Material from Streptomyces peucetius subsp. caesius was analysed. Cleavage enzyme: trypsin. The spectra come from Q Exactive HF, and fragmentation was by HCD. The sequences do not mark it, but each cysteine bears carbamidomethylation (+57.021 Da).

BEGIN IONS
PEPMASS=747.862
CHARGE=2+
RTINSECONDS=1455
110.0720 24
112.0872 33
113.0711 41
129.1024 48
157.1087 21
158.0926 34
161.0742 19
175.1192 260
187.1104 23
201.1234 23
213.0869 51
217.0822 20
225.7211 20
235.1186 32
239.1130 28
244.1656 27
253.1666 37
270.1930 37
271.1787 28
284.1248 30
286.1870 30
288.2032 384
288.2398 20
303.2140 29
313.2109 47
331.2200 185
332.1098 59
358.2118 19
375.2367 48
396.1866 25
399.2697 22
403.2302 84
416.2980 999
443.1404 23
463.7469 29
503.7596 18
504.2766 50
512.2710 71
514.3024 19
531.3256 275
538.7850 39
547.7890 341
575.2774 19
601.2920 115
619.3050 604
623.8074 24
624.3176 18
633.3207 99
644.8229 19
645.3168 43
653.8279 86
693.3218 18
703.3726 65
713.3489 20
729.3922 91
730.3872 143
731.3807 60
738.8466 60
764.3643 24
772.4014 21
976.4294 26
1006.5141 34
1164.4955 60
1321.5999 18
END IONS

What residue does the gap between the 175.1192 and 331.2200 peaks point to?
Peak-to-peak difference 156.1008; matches arginine (R), residue mass 156.1011.

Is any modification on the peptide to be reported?
No.

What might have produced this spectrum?
1. GMPDAPHTEIDRR (prob. 99%)

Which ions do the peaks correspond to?
110.0720 -> imm. H; 112.0872 -> imm. R-NH3; 157.1087 -> y1-H2O+; 158.0926 -> y1-NH3+; 161.0742 -> a2+; 175.1192 -> y1+; 284.1248 -> int. PDA; 313.2109 -> y2-H2O+; 331.2200 -> y2+; 463.7469 -> y7++; 503.7596 -> y8-NH3++; 512.2710 -> y8++; 538.7850 -> y9-H2O++; 547.7890 -> y9++; 644.8229 -> y11-H2O++; 645.3168 -> y11-NH3++; 653.8279 -> y11++; 693.3218 -> int. PHTEID; 772.4014 -> y6-NH3+; 1006.5141 -> y8-NH3+; 1164.4955 -> b11+

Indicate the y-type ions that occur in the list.
y1, y2, y7, y8, y9 and y11.

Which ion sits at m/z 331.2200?
The peak at m/z 331.2200 comes from y2+, that is, the last 2 residues (RR), charge 1+.